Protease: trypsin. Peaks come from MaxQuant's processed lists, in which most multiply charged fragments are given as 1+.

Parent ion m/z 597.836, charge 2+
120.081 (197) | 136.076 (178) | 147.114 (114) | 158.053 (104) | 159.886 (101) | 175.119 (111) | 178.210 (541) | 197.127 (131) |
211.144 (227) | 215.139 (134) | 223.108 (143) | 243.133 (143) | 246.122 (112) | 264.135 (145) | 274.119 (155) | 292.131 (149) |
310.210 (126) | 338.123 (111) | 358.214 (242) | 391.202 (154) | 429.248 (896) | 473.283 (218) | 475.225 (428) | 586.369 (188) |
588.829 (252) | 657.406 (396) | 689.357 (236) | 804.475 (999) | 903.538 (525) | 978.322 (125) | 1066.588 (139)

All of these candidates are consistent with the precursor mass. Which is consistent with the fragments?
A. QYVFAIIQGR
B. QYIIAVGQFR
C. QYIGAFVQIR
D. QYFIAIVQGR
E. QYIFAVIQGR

A; QYVFAIIQGR. Matched b and y ions per candidate: 8 for A, 4 for B, 4 for C, 4 for D and 5 for E.

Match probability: 99%
Assignments: 175.12 (y1); 473.28 (y4); 586.37 (y5); 657.41 (y6); 804.48 (y7); 903.54 (y8); 292.13 (b2); 391.20 (b3); 274.12 (b2-H2O); 264.14 (a2); 588.83 (parent-H2O++); 120.08 (immonium F); 136.08 (immonium Y)